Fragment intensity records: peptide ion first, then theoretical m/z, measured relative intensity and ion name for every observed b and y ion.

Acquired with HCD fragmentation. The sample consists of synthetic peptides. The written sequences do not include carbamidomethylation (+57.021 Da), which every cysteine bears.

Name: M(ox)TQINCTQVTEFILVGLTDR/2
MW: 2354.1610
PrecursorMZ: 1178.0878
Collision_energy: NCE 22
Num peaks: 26
175.119 7 y1+
377.149 9 b3+
391.194 24 y3+
490.233 20 b4+
561.299 100 y5+
604.276 9 b5+
660.367 33 y6+
764.307 10 b6+
773.452 42 y7+
886.536 14 y8+
1033.604 10 y9+
1054.046 8 y18++
1092.481 22 b9+
1193.529 8 b10+
1263.694 35 y11+
1322.572 7 b11+
1362.763 16 y12+
1469.640 8 b12+
1490.821 13 y13+
1582.724 13 b13+
1591.869 9 y14+
1695.808 11 b14+
1751.900 18 y15+
1794.876 23 b15+
1865.943 27 y16+
1979.027 8 y17+

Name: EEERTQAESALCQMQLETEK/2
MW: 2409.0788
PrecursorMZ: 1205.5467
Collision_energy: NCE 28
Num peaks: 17
147.113 7 y1+
276.155 13 y2+
377.203 63 y3+
506.246 66 y4+
619.330 46 y5+
747.388 18 y6+
773.342 12 b6+
878.429 10 y7+
952.927 28 b16++
973.422 50 b8+
1006.487 11 y8+
1011.983 31 y17++
1076.504 100 y18++
1131.491 17 b10+
1132.494 40 b19++
1166.518 36 y9+
1244.575 49 b11+

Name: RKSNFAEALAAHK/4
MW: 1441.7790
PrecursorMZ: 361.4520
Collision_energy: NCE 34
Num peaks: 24
142.589 2 y2++
143.105 1 b2++
147.113 25 y1+
178.108 5 y3++
213.627 12 y4++
243.643 2 b4++
247.141 1 y7+++
284.172 75 y2+
285.203 4 b2+
305.687 2 y6++
317.177 6 b5++
352.696 34 b6++
355.209 50 y3+
372.235 4 b3+
417.217 28 b7++
426.246 100 y4+
452.735 24 b8++
486.278 16 b4+
539.330 11 y5+
610.367 6 y6+
633.347 8 b5+
704.384 17 b6+
833.426 15 b7+
904.464 6 b8+

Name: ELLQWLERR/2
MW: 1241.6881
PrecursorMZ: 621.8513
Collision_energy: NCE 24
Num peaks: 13
175.119 35 y1+
243.134 17 b2+
331.220 100 y2+
356.218 5 b3+
444.246 6 y6++
484.277 10 b4+
500.788 9 y7++
557.330 64 y8++
670.356 13 b5+
759.426 5 y5+
783.440 10 b6+
912.483 32 b7+
1068.584 23 b8+

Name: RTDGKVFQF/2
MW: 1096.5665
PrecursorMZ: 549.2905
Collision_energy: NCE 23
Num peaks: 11
166.086 22 y1+
294.145 39 y2+
373.183 23 b3+
402.722 9 b7++
441.213 23 y3+
466.751 100 b8++
540.282 54 y4+
558.299 17 b5+
657.368 48 b6+
725.398 19 y6+
804.436 75 b7+